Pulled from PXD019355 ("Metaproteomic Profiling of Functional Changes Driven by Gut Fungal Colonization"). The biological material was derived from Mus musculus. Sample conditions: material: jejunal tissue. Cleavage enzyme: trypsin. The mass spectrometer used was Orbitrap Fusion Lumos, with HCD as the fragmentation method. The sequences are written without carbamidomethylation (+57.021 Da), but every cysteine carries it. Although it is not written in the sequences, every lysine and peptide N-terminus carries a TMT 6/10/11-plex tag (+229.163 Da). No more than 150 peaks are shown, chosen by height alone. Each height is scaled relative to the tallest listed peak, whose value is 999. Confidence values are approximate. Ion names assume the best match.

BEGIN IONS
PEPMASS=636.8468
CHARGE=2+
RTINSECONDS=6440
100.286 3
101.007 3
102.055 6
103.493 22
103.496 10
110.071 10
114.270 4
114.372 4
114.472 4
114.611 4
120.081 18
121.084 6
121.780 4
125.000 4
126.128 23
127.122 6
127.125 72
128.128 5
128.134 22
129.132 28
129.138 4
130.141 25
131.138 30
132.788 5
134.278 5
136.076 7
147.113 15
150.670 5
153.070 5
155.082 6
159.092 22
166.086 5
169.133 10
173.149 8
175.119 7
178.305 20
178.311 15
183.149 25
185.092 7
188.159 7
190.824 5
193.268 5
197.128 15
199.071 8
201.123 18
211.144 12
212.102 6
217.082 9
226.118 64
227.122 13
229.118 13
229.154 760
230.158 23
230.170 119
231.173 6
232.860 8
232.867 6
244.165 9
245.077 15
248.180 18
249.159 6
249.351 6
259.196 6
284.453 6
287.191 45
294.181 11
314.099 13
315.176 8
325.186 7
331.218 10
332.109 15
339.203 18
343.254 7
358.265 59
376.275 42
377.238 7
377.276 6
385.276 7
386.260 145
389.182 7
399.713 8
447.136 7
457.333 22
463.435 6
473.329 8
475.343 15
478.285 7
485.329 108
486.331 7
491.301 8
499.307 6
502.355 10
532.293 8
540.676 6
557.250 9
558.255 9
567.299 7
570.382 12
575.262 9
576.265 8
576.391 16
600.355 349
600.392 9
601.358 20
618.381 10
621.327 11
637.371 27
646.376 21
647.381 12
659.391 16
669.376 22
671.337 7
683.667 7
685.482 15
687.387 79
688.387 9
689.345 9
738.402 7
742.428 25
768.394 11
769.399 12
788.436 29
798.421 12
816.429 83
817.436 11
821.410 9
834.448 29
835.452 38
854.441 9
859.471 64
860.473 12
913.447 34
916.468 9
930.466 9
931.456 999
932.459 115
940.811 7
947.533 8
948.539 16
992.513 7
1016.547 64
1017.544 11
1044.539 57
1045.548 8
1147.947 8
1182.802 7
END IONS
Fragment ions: 229.154 [y_2], 287.191 [b_1], 386.260 [b_2], 485.329 [b_3], 600.355 [b_4], 687.387 [b_5], 816.429 [b_6], 931.456 [b_7], 1044.539 [b_8], 211.144 [y_2-H2O], 669.376 [b_5-H2O], 798.421 [b_6-H2O], 913.447 [b_7-H2O], 259.196 [a_1], 358.265 [a_2], 457.333 [a_3], 659.391 [a_5], 788.436 [a_6], 1016.547 [a_8], 199.071 [int SE-H2O], 201.123 [int DL-CO], 217.082 [int SE], 229.118 [int DL], 245.077 [int ED], 314.099 [int DSE-H2O], 332.109 [int DSE], 447.136 [int DSED], 102.055 [imm E], 230.170 [tag ion], 126.128 [tag reporter], 127.122 [tag reporter], 127.125 [tag reporter], 128.128 [tag reporter], 128.134 [tag reporter], 129.132 [tag reporter], 129.138 [tag reporter], 130.141 [tag reporter], 131.138 [tag reporter], 230.158 [y_2 13C], 231.173 [tag ion 13C], 486.331 [b_3 13C], 601.358 [b_4 13C], 688.387 [b_5 13C], 817.436 [b_6 13C], 932.459 [b_7 13C], 1017.544 [a_8 13C], 1045.548 [b_8 13C]
Match: GVVDSEDLPL
How sure: medium, 75%
Close rivals: GVVDSEDIPL - very low, 20%